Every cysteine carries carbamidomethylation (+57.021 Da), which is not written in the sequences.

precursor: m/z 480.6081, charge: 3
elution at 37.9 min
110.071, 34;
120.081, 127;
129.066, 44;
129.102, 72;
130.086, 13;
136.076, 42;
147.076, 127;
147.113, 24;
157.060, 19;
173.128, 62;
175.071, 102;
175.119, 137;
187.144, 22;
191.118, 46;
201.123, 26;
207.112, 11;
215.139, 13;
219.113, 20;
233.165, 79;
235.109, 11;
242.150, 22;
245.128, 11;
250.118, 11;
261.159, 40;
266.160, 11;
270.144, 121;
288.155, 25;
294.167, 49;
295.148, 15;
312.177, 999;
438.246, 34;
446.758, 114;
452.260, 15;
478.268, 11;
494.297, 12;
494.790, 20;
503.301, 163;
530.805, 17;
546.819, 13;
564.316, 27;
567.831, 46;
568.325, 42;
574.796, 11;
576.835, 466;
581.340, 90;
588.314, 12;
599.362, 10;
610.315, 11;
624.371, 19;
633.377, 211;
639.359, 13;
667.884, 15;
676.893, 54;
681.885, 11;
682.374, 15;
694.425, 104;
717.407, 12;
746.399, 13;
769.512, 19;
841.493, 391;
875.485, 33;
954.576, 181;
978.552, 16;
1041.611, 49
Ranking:
#1 SSLFLPRVLDHR - 99%
Mods: none | Monoisotopic mass: 1438.8045 Da | Precursor mass error: -1.4 ppm | Bond coverage: 8 of 11
Peak annotations:
110.071, 34 <H immonium>;
120.081, 127 <F immonium>;
129.066, 44 <?>;
129.102, 72 <?>;
130.086, 13 <?>;
136.076, 42 <?>;
147.076, 127 <a2+>;
147.113, 24 <?>;
157.060, 19 <b2-H2O+>;
173.128, 62 <int SL-CO>;
175.071, 102 <b2+>;
175.119, 137 <y1+>;
187.144, 22 <?>;
191.118, 46 <?>;
201.123, 26 <int SL>;
207.112, 11 <?>;
215.139, 13 <?>;
219.113, 20 <?>;
233.165, 79 <int LF-CO>;
235.109, 11 <?>;
242.150, 22 <?>;
245.128, 11 <?>;
250.118, 11 <?>;
261.159, 40 <int LF>;
266.160, 11 <?>;
270.144, 121 <b3-H2O+>;
288.155, 25 <b3+>;
294.167, 49 <y2-H2O+>;
295.148, 15 <y2-NH3+>;
312.177, 999 <y2+>;
438.246, 34 <y7-NH3++>;
446.758, 114 <y7++>;
452.260, 15 <?>;
478.268, 11 <?>;
494.297, 12 <y8-H2O++>;
494.790, 20 <y8-NH3++>;
503.301, 163 <y8++>;
530.805, 17 <?>;
546.819, 13 <?>;
564.316, 27 <?>;
567.831, 46 <y9-H2O++>;
568.325, 42 <y9-NH3++>;
574.796, 11 <?>;
576.835, 466 <y9++>;
581.340, 90 <int PRVLD>;
588.314, 12 <?>;
599.362, 10 <?>;
610.315, 11 <?>;
624.371, 19 <y10-H2O++>;
633.377, 211 <y10++>;
639.359, 13 <y5+>;
667.884, 15 <y11-H2O++>;
676.893, 54 <y11++>;
681.885, 11 <?>;
682.374, 15 <?>;
694.425, 104 <?>;
717.407, 12 <?>;
746.399, 13 <?>;
769.512, 19 <?>;
841.493, 391 <?>;
875.485, 33 <y7-NH3+>;
954.576, 181 <?>;
978.552, 16 <?>;
1041.611, 49 <?>

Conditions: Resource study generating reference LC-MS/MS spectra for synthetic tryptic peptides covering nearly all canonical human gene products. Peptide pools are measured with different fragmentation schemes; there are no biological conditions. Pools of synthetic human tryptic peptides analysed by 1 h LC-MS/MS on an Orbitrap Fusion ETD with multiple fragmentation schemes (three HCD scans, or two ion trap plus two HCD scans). Sample details: run type: standard. Fragmentation mode: HCD. The sample consists of synthetic peptides.